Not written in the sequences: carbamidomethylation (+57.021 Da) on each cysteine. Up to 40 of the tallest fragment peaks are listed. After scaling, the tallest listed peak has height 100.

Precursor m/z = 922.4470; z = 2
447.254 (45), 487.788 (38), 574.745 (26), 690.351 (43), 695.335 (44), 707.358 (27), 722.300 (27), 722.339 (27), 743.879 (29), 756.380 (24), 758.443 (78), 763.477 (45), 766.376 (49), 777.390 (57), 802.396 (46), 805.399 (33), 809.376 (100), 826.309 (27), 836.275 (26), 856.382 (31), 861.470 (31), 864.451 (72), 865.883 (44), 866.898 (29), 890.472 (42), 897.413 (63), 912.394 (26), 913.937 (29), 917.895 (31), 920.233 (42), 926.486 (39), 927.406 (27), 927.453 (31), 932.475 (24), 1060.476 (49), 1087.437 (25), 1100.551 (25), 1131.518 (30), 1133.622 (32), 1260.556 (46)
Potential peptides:
1. FSQM[Oxidation]NSDLFGGVDAIVK, high
Matched intensity: 13%
Backbone bonds with an ion: 4 of 16
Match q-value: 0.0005
Observed mass: 1842.879 Da
Residues whose order the peaks leave open: F1-S2, Q3-S6, L8-F9, G10-K17
Peaks accounted for:
758.443 y8
805.399 y15²⁺
826.309 b7
913.937 prec-NH3²⁺
1133.622 y11

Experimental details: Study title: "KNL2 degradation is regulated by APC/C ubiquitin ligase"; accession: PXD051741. The sample was prepared from Arabidopsis thaliana. Conditions of this sample: extract: IgG bead affinity purification, in-gel tryptic digest. The proteins had been digested by trypsin. The measurements were made on maXis.